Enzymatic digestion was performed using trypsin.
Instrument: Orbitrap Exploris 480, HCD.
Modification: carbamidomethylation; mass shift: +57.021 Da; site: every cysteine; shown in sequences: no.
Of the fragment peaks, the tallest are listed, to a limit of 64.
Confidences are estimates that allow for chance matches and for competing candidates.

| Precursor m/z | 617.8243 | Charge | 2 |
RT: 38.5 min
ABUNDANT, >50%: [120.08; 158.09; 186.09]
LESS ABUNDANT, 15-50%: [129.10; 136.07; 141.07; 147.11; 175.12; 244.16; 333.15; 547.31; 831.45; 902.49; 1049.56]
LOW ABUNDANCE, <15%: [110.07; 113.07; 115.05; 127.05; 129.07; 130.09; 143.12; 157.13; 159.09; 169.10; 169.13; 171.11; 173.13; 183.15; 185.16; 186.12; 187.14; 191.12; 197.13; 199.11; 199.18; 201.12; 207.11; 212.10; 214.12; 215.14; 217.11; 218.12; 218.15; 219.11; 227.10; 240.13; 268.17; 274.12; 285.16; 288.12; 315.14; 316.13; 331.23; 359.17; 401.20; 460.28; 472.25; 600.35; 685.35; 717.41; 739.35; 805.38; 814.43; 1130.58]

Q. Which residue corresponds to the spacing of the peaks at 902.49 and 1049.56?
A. Spacing 147.07 -> phenylalanine (F), residue mass 147.07.

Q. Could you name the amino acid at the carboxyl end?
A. Lysine, K.

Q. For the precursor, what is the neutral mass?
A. 1233.634 Da, which is the difference m/z − 1.00728 multiplied by 2.

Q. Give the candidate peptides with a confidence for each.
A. NAFANVASELAK
ID confidence: 99%
Close rivals: none

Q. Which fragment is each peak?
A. 120.08 (imm F); 158.09 (a2); 186.09 (b2); 129.10 (y1-H2O); 333.15 (b3); 902.49 (y9); 831.45 (y8); 147.11 (y1); 1049.56 (y10); 547.31 (y5); 191.12 (internal AF-CO); 717.41 (y7); 218.15 (y2); 219.11 (internal AF); 285.16 (internal ANV); 331.23 (y3); 316.13 (b3-NH3); 130.09 (y1-NH3); 201.12 (y2-NH3); 401.20 (internal ASEL); 315.14 (b3-H2O); 460.28 (y4); 186.12 (internal NV-CO); 171.11 (internal VA); 288.12 (internal ASE); 214.12 (internal NV); 143.12 (internal VA-CO); 814.43 (y8-NH3)